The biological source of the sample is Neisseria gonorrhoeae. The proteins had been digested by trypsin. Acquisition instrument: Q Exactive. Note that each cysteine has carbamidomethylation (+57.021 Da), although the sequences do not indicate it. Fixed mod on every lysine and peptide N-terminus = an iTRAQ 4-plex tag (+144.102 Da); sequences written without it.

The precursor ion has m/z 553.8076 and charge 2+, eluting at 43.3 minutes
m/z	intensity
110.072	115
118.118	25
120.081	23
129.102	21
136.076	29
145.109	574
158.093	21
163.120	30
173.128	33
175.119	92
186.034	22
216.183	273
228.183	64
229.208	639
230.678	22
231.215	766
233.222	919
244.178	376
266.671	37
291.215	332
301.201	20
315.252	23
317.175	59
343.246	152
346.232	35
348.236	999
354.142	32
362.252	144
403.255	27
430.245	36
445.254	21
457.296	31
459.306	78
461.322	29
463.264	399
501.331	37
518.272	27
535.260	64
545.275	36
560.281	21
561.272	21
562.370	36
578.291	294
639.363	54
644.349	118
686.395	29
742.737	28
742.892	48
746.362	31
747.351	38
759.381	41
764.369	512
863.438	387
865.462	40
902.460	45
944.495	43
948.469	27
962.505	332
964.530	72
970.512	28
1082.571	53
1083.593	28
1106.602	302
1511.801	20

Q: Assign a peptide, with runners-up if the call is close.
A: VVWDDGK
Confidence: 99%

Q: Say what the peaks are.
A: 291.215: y1; 348.236: y2; 463.264: y3; 578.291: y4; 764.369: y5; 863.438: y6; 244.178: b1; 343.246: b2; 644.349: b4; 759.381: b5; 445.254: y3-H2O; 560.281: y4-H2O; 746.362: y5-H2O; 216.183: a1; 315.252: a2; 501.331: a3; 1106.602: p; 145.109: cleaved tag